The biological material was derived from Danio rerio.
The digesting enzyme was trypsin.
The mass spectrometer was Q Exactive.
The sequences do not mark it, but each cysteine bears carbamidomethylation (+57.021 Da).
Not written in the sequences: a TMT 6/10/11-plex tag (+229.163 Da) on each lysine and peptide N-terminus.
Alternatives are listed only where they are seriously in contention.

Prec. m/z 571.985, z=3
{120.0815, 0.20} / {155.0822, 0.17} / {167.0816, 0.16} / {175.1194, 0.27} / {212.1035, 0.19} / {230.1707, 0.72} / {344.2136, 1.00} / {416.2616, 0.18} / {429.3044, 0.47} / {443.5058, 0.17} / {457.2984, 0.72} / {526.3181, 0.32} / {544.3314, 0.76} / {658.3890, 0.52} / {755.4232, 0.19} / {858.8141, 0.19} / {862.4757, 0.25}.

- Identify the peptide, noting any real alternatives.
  {"NISPNPGFLEQLR": "very high, 99%"}

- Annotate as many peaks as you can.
  imm F 120.0815 | PG internal 155.0822 | y1 175.1194 | PN internal 212.1035 | tag ion 230.1707 | b1 344.2136 | y3 416.2616 | a2 429.3044 | b2 457.2984 | b3-H2O 526.3181 | b3 544.3314 | y5 658.3890 | b5 755.4232 | y7 862.4757

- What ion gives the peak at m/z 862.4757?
  m/z 862.4757, ion y7, the last 7 residues (GFLEQLR), charge 1+.